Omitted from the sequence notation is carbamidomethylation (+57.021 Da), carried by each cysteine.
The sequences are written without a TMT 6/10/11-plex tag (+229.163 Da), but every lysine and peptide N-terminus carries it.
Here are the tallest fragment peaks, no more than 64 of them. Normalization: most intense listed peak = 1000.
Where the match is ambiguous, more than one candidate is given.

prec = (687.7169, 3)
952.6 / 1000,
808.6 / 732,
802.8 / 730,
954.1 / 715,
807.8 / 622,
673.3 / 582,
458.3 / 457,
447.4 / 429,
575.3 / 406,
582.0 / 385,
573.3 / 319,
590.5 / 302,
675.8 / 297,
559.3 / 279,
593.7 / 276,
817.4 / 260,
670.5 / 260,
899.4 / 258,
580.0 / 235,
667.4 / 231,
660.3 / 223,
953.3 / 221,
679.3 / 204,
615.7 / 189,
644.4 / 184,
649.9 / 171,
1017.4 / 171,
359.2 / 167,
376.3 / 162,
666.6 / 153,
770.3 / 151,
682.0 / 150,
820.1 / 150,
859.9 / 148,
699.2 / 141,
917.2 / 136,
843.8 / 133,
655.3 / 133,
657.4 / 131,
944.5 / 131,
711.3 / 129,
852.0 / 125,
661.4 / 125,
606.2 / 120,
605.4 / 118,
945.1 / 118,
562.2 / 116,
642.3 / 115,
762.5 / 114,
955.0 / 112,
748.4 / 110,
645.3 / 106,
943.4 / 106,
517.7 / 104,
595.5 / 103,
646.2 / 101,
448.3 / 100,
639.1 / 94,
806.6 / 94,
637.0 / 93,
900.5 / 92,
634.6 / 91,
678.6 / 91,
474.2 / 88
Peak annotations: nothing assigned
Candidate sequences: unknown
Measured neutral mass: 2060.129 Da

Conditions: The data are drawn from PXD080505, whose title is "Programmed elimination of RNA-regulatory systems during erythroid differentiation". Species listed for the study: Homo sapiens and Mus musculus. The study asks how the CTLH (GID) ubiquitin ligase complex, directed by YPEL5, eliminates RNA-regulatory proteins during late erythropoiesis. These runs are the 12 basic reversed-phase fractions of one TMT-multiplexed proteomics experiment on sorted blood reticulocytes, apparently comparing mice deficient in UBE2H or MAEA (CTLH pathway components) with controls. Sample conditions: material: sorted blood reticulocytes; method: TMT multiplexed, SPS-MS3 with FAIMS; fraction: BPRP fraction 05. Digested with trypsin. How were the ions fragmented? By CID. Expect fragment mass errors of up to 0.5 m/z.